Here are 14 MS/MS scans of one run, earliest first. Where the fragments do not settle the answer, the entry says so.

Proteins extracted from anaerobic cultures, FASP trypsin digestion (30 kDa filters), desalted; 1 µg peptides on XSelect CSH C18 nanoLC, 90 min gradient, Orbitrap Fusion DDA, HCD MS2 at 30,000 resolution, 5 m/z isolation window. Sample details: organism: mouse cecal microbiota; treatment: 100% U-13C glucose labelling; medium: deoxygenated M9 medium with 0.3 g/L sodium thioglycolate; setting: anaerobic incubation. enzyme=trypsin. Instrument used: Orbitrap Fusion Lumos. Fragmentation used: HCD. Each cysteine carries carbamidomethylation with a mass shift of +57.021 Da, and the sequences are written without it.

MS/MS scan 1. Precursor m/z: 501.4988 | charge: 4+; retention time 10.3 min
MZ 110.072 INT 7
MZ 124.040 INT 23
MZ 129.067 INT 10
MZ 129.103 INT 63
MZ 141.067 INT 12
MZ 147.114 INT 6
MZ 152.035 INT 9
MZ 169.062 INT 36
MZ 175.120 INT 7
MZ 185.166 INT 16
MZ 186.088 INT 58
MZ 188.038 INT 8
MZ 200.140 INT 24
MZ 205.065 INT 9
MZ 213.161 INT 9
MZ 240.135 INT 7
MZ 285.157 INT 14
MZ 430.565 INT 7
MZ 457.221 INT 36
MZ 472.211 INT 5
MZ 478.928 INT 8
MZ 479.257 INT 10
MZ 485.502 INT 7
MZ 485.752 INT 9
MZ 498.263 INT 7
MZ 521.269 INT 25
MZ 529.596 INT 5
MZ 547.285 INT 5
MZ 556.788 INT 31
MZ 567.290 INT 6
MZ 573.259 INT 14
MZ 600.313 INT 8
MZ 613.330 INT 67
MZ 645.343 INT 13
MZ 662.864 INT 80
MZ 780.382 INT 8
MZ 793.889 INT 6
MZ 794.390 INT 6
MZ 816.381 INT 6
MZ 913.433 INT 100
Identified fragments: 110.07: imm H, 129.10: y1-H2O, 141.07: b2-CH4SO, 147.11: y1, 205.07: b2, 240.14: b3-CH4SO, 430.57: y11+++, 485.50: parent-CH4SO++++, 485.75: parent-CH4SO++++ iso1, 529.60: y13+++, 567.29: y14+++, 600.31: y15+++, 645.34: y11++, 780.38: y6, 793.89: y13++, 794.39: y13++ iso1
Sequence: GM(ox)VICHPGQVKPHDHFK
How sure: highly likely
Competing matches: none found
Calculated mass: 2001.9666 Da
Share of listed intensity explained: 23%
Backbone bonds with an ion: 6 of 16
Order not shown by the fragments: G1-M2, C5-H6, P7-K11, P12-F16

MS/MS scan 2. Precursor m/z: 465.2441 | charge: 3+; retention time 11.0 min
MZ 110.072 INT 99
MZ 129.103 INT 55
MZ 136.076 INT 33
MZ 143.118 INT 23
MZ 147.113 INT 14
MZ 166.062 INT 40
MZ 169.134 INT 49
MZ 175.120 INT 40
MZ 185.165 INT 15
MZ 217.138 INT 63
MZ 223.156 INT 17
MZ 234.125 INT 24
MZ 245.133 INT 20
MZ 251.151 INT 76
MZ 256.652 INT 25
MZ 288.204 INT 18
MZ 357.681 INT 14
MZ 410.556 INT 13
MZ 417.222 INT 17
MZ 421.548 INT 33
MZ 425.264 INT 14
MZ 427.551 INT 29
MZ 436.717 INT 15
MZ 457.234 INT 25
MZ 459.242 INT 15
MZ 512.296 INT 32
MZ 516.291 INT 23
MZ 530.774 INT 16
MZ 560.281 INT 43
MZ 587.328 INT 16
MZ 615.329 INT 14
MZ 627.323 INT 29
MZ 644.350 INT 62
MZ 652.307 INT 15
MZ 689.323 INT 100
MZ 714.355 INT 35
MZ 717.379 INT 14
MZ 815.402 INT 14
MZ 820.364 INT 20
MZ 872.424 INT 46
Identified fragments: 110.07: imm H, 175.12: y1, 223.16: a2, 251.15: b2, 256.65: y4++, 288.20: y2, 357.68: y6++, 425.26: y3, 427.55: y12+++, 436.72: y8++, 459.24: parent-H2O+++, 512.30: y4, 627.32: y5, 714.36: y6, 815.40: y7, 872.42: y8
Sequence: IHTGIGTSDSHIR
How sure: almost certain
Competing matches: none found
Calculated mass: 1392.7110 Da
Share of listed intensity explained: 41%
Backbone bonds with an ion: 10 of 12
Order not shown by the fragments: T3-I5

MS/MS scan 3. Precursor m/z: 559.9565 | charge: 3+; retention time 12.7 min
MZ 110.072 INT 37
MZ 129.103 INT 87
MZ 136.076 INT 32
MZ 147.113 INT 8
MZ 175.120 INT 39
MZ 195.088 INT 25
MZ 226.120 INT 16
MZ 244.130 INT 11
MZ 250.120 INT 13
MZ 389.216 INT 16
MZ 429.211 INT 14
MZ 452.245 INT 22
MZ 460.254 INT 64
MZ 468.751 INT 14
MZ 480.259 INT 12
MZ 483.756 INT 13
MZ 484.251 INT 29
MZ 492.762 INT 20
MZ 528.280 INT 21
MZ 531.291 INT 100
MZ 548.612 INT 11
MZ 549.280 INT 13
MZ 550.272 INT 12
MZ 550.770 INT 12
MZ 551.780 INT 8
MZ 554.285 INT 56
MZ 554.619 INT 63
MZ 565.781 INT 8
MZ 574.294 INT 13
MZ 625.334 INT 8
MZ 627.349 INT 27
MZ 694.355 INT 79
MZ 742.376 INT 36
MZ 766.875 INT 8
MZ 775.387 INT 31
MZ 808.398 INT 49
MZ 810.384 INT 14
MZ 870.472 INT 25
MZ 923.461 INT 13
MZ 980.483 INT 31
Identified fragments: 136.08: imm Y, 175.12: y1, 244.13: internal DK, 389.22: y3, 429.21: b4, 460.25: y4, 468.75: y8++, 483.76: b9-H2O++, 484.25: b9-NH3++, 492.76: b9++, 528.28: b5, 531.29: y5, 554.29: parent-NH3+++, 554.62: parent-NH3+++ iso1, 565.78: b10-NH3++, 574.29: b10++, 625.33: y11++, 627.35: b6, 694.36: y6, 742.38: b7, 766.88: y14-NH3++, 775.39: y14++, 808.40: y7, 870.47: b8
Sequence: KGQDVVDKNYAAVDR
How sure: almost certain
Competing matches: none found
Calculated mass: 1676.8482 Da
Share of listed intensity explained: 70%
Backbone bonds with an ion: 11 of 14
Order not shown by the fragments: G2-D4, V13-D14

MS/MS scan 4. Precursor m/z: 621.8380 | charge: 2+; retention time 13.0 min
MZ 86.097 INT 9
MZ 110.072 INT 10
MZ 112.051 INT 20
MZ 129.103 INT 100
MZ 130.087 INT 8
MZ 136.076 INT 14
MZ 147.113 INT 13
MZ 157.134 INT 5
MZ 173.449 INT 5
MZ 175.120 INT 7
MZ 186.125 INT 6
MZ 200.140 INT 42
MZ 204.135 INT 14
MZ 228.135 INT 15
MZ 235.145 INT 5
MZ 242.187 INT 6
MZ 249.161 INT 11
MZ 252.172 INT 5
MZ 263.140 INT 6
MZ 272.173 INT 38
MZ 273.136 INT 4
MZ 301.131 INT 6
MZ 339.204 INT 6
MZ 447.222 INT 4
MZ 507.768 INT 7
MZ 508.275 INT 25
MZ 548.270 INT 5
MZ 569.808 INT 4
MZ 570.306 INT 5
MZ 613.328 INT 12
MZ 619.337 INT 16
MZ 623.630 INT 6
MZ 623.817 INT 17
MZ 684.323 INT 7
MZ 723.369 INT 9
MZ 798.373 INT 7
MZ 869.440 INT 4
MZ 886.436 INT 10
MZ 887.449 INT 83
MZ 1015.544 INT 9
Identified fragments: 86.10: imm L/I, 129.10: y1-H2O, 130.09: y1-NH3, 147.11: y1, 186.13: y2-H2O, 200.14: a2, 204.14: y2, 228.14: b2, 242.19: internal LK, 339.20: b3-NH3, 447.22: y5, 508.28: y10++, 548.27: y6, 613.33: parent-NH3++, 869.44: y9-H2O, 887.45: y9, 1015.54: y10
Sequence: NLKPELTGADGK
How sure: almost certain
Competing matches: none found
Calculated mass: 1241.6616 Da
Share of listed intensity explained: 62%
Backbone bonds with an ion: 6 of 11
Order not shown by the fragments: N1-L2, P4-L6, G8-D10

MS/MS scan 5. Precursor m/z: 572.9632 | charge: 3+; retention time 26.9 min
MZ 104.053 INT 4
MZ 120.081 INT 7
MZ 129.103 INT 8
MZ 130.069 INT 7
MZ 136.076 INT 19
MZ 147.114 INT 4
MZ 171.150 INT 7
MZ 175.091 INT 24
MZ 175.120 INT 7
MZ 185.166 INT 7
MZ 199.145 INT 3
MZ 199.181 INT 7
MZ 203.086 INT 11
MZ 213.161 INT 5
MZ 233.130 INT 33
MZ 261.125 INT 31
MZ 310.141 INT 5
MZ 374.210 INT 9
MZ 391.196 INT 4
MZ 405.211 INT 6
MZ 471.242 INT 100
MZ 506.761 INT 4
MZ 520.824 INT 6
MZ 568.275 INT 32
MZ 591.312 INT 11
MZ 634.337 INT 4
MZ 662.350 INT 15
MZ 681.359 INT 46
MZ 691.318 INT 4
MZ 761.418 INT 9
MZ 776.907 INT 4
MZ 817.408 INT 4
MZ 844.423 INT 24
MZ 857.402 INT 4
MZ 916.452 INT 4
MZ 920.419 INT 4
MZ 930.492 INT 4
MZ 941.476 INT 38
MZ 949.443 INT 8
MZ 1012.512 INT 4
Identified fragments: 175.12: y1, 391.20: y3, 591.31: y5, 662.35: y6, 761.42: y7, 857.40: b7
Sequence: EIKNNEEVVASLSER
How sure: highly likely
Competing matches: none found
Calculated mass: 1715.8690 Da
Share of listed intensity explained: 9%
Backbone bonds with an ion: 6 of 14
Order not shown by the fragments: E1-E7, S11-L12, S13-E14
Probable second peptide in the scan: MAPYIYTER (2+), giving 203.09: b2, 405.21: y3, 568.28: y4, 681.36: y5, 844.42: y6, 941.48: y7, 1012.51: y8

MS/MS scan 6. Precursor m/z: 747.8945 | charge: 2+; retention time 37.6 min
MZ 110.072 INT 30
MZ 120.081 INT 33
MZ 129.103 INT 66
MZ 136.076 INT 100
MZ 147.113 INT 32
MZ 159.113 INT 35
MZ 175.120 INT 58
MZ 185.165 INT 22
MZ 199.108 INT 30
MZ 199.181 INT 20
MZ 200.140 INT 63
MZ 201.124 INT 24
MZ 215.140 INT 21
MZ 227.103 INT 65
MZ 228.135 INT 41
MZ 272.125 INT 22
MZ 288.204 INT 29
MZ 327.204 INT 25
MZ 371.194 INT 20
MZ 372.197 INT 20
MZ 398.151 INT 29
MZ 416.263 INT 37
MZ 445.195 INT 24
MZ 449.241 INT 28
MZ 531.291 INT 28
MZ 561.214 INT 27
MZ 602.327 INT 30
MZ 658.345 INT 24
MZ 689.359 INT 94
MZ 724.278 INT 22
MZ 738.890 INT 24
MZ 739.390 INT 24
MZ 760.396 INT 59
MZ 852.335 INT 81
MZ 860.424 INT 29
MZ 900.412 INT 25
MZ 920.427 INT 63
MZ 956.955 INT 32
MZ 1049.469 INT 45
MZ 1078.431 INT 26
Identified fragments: 110.07: imm H, 120.08: imm F, 175.12: y1, 738.89: parent-H2O++, 739.39: parent-NH3++
Sequence: QHNDANFLVLPAR
How sure: about even
Competing matches: none found

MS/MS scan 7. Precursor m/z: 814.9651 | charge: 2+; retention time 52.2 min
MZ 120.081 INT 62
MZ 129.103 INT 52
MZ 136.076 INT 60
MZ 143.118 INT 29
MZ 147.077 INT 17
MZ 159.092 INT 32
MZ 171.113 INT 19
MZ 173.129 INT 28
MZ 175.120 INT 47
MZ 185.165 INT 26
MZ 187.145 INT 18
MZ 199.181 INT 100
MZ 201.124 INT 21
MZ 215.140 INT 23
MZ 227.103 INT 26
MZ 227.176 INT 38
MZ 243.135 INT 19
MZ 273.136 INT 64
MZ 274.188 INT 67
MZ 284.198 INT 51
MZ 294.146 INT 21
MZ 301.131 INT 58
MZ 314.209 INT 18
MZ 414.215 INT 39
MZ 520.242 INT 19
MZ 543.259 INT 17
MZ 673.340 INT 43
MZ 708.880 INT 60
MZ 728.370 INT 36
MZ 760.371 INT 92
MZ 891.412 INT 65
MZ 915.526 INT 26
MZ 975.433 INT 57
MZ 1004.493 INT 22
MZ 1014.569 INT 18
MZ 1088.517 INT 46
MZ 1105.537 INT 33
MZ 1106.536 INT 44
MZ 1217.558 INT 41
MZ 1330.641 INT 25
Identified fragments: 143.12: a2, 171.11: b2, 175.12: y1, 274.19: y2, 284.20: b3, 915.53: y8
Sequence: GLITTDIVVKAEDVR
How sure: highly likely
Competing matches: none found
Calculated mass: 1627.9145 Da
Share of listed intensity explained: 15%
Backbone bonds with an ion: 5 of 14
Order not shown by the fragments: G1-L2, T4-I7, V8-D13

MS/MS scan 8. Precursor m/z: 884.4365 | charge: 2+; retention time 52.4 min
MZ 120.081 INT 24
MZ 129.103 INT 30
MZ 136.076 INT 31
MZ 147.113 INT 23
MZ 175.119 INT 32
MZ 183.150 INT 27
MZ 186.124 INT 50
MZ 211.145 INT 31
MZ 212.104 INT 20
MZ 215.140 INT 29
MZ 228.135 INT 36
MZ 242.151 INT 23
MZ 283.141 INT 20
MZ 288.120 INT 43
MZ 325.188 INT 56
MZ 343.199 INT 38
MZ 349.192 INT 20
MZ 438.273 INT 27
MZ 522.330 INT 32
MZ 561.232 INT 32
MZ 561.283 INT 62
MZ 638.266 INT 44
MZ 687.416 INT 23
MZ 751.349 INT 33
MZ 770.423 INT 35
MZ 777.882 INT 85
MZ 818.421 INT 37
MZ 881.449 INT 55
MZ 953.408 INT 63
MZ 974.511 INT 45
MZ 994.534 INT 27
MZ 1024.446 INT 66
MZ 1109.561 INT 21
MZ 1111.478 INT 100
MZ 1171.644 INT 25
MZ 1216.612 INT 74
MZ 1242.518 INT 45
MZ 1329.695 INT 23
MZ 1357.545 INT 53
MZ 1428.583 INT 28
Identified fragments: 120.08: imm F, 136.08: imm Y, 175.12: y1, 186.12: a2, 212.10: internal PGG, 561.23: internal PGGSFD, 777.88: y15++, 881.45: y8, 994.53: y9, 1109.56: y10
Sequence: NVPGGSFDIGSNTYALR
How sure: highly likely
Competing matches: none found
Calculated mass: 1766.8588 Da
Share of listed intensity explained: 24%
Backbone bonds with an ion: 5 of 16
Order not shown by the fragments: N1-V2, P3-F7, G10-L16

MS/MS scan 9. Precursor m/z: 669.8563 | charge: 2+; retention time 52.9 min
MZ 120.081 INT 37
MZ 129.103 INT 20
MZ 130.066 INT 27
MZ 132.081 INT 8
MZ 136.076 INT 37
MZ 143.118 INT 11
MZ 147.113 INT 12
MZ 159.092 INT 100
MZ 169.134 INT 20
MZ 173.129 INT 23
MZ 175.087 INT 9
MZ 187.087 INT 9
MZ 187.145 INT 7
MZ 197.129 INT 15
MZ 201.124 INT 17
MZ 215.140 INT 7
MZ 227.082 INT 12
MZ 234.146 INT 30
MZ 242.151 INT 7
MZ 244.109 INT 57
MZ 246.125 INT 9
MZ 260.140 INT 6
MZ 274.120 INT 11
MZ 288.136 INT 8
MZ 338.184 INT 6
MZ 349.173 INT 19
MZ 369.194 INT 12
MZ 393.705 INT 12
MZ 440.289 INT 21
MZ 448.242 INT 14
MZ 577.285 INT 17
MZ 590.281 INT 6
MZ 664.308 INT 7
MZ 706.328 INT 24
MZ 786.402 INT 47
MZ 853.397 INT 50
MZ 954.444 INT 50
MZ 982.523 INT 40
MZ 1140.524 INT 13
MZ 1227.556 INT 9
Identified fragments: 129.10: y1-H2O, 147.11: y1, 159.09: imm W, 244.11: b2, 393.71: y8++, 590.28: y6, 786.40: y8, 982.52: y10
Sequence: WGIPVPVEGAEGK
How sure: highly likely
Competing matches: none found
Calculated mass: 1337.6980 Da
Share of listed intensity explained: 35%
Backbone bonds with an ion: 5 of 12
Order not shown by the fragments: W1-G2, P4-V5, P6-V7, E8-G12
Probable second peptide in the scan: LSWTFEEVDSK (2+), giving 201.12: b2, 234.15: y2, 349.17: y3, 448.24: y4, 577.29: y5, 706.33: y6, 853.40: y7, 954.44: y8, 1140.52: y9, 1227.56: y10

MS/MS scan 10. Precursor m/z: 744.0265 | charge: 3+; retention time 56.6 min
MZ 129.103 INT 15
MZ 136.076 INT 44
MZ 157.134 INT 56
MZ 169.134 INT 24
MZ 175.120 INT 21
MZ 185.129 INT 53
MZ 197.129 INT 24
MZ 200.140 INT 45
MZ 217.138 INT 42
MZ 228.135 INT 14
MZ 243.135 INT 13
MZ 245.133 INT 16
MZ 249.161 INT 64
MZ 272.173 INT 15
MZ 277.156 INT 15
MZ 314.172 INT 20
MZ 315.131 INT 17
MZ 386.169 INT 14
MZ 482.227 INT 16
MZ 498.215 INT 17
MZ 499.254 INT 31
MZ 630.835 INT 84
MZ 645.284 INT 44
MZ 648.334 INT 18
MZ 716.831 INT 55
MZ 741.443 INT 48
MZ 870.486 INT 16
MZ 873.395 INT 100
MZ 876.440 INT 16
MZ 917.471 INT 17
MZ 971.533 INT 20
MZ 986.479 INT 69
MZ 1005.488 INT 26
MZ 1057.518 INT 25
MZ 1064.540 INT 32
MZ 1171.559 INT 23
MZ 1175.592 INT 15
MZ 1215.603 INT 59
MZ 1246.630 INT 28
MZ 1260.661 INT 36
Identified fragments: 136.08: imm Y, 157.13: a2, 175.12: y1, 185.13: b2, 272.17: y2, 314.17: b3, 716.83: y11++
Sequence: LAEELEIPINDEHYYEPR
How sure: highly likely
Competing matches: none found
Calculated mass: 2229.0590 Da
Share of listed intensity explained: 20%
Backbone bonds with an ion: 5 of 17
Order not shown by the fragments: L1-A2, E4-I7, P8-E16

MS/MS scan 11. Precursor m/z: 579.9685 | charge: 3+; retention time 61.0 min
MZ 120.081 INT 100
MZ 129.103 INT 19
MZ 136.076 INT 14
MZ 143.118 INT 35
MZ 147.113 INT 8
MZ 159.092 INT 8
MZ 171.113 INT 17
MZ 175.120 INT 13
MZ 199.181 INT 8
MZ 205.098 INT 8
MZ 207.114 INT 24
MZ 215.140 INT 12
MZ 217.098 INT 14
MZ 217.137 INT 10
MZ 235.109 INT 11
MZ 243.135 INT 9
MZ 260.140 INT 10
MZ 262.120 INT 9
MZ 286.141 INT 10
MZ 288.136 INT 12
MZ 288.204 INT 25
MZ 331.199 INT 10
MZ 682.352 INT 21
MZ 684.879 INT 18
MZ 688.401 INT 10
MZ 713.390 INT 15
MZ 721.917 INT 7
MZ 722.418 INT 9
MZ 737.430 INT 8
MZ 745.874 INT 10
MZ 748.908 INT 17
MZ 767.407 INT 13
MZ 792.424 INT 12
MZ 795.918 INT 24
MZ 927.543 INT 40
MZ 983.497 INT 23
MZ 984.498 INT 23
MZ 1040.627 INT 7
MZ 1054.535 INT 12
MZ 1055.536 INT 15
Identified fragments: 120.08: imm F, 175.12: y1, 205.10: b2, 262.12: b3, 288.20: y2, 682.35: y11++, 767.41: y13++, 795.92: y14++
Sequence: FGGLNEVESVRFDLR
How sure: highly likely
Competing matches: none found
Calculated mass: 1736.8846 Da
Share of listed intensity explained: 32%
Backbone bonds with an ion: 6 of 14
Order not shown by the fragments: N5-D13

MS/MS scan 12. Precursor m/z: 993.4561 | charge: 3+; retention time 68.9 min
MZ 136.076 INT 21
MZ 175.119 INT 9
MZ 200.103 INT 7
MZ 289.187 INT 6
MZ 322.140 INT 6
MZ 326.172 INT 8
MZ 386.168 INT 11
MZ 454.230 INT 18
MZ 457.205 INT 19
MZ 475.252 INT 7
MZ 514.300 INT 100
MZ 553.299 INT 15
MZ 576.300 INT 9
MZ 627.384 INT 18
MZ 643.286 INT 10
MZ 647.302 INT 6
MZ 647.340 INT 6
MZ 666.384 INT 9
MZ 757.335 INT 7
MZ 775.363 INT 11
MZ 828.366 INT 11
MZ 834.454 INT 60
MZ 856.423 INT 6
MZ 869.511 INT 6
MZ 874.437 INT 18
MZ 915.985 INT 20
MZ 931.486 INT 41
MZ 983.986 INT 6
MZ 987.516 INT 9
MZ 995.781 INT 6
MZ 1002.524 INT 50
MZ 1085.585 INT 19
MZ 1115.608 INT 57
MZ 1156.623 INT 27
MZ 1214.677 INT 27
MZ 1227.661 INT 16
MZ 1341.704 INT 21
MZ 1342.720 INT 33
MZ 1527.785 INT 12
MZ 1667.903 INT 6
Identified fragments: 136.08: imm Y
Sequence: ADADKVGDNEYLQYVDEDFIASQSSAK
How sure: about even
Competing matches: none found
Probable second peptide in the scan: ADAQAWNAATDELLPIER (2+), giving 175.12: y1, 386.17: b4, 457.21: b5, 514.30: y4, 627.38: y5, 643.29: b6, 828.37: b8, 869.51: y7, 1085.59: y9, 1156.62: y10, 1227.66: y11, 1341.70: y12, 1527.79: y13

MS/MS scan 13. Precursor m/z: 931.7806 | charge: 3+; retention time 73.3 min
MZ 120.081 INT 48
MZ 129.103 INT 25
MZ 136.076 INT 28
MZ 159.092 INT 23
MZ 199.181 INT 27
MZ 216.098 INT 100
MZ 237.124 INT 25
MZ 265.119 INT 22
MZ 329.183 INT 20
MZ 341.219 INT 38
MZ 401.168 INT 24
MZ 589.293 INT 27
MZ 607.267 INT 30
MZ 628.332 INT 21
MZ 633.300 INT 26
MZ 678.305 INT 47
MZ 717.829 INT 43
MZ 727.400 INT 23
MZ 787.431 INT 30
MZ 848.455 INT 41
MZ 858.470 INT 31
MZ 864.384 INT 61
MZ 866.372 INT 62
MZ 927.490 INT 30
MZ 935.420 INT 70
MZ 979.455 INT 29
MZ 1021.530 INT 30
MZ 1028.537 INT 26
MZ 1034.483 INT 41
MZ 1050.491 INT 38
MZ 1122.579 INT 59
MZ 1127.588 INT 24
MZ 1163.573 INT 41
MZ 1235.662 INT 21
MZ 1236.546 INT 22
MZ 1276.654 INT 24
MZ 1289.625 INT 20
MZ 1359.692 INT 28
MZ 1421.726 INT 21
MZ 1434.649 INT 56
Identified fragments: 120.08: imm F, 129.10: y1-H2O, 159.09: imm W, 216.10: b2, 329.18: b3, 401.17: internal PTSD, 607.27: y4, 628.33: b6, 678.31: y5, 717.83: y12++, 727.40: b7, 864.38: y6, 935.42: y7, 1034.48: y8, 1236.55: y10, 1289.63: y22++, 1359.69: b12, 1434.65: y12
Sequence: SQLDALVKENNFPTSDVAWANCWK
How sure: highly likely
Competing matches: none found
Calculated mass: 2792.3228 Da
Share of listed intensity explained: 50%
Backbone bonds with an ion: 11 of 23
Order not shown by the fragments: S1-Q2, D4-L6, K8-F12, P13-T14, S15-D16, N21-K24

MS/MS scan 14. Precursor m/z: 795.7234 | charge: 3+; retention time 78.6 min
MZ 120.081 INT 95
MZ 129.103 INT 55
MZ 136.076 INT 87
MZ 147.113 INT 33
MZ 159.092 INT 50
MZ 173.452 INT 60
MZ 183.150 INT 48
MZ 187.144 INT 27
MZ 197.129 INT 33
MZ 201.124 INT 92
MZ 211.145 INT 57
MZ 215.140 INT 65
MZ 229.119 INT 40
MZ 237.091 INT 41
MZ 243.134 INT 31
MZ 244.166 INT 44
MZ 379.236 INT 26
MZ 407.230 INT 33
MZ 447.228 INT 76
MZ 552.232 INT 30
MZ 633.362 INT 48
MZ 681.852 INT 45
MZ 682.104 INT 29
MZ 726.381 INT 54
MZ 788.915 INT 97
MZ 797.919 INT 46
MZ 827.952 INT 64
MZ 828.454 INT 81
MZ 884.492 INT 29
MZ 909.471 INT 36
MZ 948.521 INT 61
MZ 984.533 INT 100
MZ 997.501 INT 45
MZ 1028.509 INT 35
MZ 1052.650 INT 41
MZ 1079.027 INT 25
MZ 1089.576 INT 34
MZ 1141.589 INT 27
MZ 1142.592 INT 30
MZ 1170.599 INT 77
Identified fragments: 120.08: imm F, 129.10: y1-H2O, 136.08: imm Y, 147.11: y1, 201.12: a2, 229.12: b2, 909.47: y8, 997.50: y19++, 1079.03: y20++
Sequence: DLYGGDTVREAAEVFDSVLSNK
How sure: about even
Competing matches: none found